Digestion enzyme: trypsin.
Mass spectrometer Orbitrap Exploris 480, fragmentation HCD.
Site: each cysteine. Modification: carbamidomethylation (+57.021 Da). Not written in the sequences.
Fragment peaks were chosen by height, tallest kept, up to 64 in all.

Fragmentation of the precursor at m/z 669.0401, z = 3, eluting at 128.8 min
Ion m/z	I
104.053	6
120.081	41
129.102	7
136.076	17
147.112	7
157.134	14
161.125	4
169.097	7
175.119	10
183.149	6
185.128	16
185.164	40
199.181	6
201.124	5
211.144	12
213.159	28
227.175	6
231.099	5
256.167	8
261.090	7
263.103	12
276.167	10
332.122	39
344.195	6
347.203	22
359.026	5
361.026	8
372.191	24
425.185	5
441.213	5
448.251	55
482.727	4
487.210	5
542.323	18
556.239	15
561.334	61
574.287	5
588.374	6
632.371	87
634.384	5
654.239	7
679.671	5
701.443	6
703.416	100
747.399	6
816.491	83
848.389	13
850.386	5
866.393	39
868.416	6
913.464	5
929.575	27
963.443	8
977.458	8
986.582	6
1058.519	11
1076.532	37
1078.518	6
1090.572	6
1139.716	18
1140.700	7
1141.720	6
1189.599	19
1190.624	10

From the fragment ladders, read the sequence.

Neutral precursor mass: 2004.098 Da, from m/z 669.0401 at charge 3+.

y series from the C-terminal end, starting value H2O + H+ (19.018):
y1 175.119: +156.101 = R
y2 276.167: +101.048 = T
y3 347.203: +71.036 = A
y4 448.251: +101.048 = T
y5 561.334: +113.083 = L/I
y6 632.371: +71.037 = A
y7 703.416: +71.045 = A
y8 816.491: +113.075 = L/I
y9 929.575: +113.084 = L/I
y11 1139.716: +210.141 = a gap that fits L/I + P (order open)
Going from the last y ion to the whole peptide (MH+): 865.39 = an open gap

b ions: N-terminus first, starting mass one proton (1.007):
b2 213.159: +212.152 = a gap that fits L/I + V (order open)
b 574.287: +361.128 = an open gap
b 866.393: +292.106 = a gap that fits E + Y (order open)
b 963.443: +97.050 = P
b 1076.532: +113.089 = L/I

So far the sequence reads [212.152][361.128][292.106]PLLLAALTATR, with masses in place of the unread parts. Mass does not tell L from I, so L stands for either.

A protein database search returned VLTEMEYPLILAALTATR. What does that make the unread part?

VL accounts for the 212.152 gap (calc. 212.152).
TEM accounts for the 361.128 gap (calc. 361.131).
EY accounts for the 292.106 gap (calc. 292.106).
Whole peptide: calculated 2004.097 Da, measured 2004.098.

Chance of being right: 99%
Fragment matches:
Imm-M: 104.053
Imm-Y: 136.076
int. LA-CO: 157.134
y1: 175.119
int. PL-CO: 183.149
int. LA: 185.128
a2: 185.164
int. LI-CO: 199.181
int. PL: 211.144
b2: 213.159
int. LI: 227.175
int. TE: 231.099
int. LAA: 256.167
int. EM: 261.090
y2: 276.167
y3: 347.203
y4: 448.251
y5: 561.334
b5: 574.287
y6: 632.371
y7: 703.416
y8: 816.491
b7-H2O: 848.389
b7: 866.393
y9: 929.575
b8: 963.443
b9-H2O: 1058.519
b9: 1076.532
y11: 1139.716